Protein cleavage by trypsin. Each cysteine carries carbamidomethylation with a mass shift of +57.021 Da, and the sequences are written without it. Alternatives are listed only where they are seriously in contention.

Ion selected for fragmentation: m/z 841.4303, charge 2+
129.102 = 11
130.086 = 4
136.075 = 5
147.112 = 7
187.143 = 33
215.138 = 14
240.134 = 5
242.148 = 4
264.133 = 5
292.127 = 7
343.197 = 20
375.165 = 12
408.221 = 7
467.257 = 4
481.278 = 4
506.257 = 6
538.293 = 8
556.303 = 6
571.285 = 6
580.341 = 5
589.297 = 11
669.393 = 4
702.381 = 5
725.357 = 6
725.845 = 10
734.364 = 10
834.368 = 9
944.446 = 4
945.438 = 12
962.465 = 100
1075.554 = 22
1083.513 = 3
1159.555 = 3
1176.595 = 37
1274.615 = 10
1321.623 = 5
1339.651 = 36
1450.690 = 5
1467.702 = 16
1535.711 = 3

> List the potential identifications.
TIQYTIPGREDFNK
Confidence in the match: 99%

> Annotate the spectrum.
[(147.112, "y1"), (408.221, "y3"), (962.465, "y8"), (1075.554, "y9"), (1176.595, "y10"), (1339.651, "y11"), (1467.702, "y12"), (734.364, "y12++"), (215.138, "b2"), (343.197, "b3"), (506.257, "b4"), (1274.615, "b11"), (129.102, "y1-H2O"), (130.086, "y1-NH3"), (944.446, "y8-H2O"), (945.438, "y8-NH3"), (1159.555, "y10-NH3"), (1450.690, "y12-NH3"), (725.357, "y12-H2O++"), (725.845, "y12-NH3++"), (589.297, "b5-H2O"), (702.381, "b6-H2O"), (187.143, "a2"), (242.148, "int IQ"), (264.133, "int QY-CO"), (292.127, "int QY"), (136.075, "immonium Y")]

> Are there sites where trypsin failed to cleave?
Missed after R9; count 1.

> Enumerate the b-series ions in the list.
b2, b3, b4 and b11.

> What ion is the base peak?
m/z: 962.465 | Ion: y8 | Description: the last 8 residues (PGREDFNK), charge 1+

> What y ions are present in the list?
y1, y3, y8, y9, y10, y11 and y12.